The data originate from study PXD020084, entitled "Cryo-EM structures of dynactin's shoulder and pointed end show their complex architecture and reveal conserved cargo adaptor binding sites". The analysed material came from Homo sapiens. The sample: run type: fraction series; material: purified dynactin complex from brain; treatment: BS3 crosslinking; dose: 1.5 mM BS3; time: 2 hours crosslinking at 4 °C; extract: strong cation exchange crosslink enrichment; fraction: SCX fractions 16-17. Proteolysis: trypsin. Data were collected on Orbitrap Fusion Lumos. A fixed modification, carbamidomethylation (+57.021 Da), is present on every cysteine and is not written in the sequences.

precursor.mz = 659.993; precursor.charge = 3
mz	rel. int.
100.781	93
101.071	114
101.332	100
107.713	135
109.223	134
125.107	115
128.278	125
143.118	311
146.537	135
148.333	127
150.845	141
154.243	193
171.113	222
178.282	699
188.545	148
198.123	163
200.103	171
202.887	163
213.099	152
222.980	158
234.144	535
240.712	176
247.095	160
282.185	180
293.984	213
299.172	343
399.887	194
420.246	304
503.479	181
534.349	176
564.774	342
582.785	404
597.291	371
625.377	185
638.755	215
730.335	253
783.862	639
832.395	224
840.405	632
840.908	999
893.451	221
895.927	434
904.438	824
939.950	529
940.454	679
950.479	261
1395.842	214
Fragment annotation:
234.144: y2
420.246: y4
893.451: y9
950.479: y10
597.291: y12 2+
783.862: y15 2+
840.405: y16 2+
904.438: y17 2+
939.950: y18 2+
171.113: b2
299.172: b3
895.927: y17-NH3 2+
143.118: a2
200.103: internal AQ
101.071: Imm-Q
840.908: y16 2+ isotope
940.454: y18 2+ isotope
Likeliest peptide: VAQLCRGDQGGESSLSVSK (confidence 99%)
Modifications: only the fixed ones
Matched intensity: 56%
Backbone bonds with an ion: 9 of 18
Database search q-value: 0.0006
From protein: Semaphorin-7A (SEMA7A, O75326)
Location: 262-280
Precursor neutral mass: 1976.957 Da
Stretches of unproven order: C5-G7, D8-Q9, G11-L15, S16-V17, S18-K19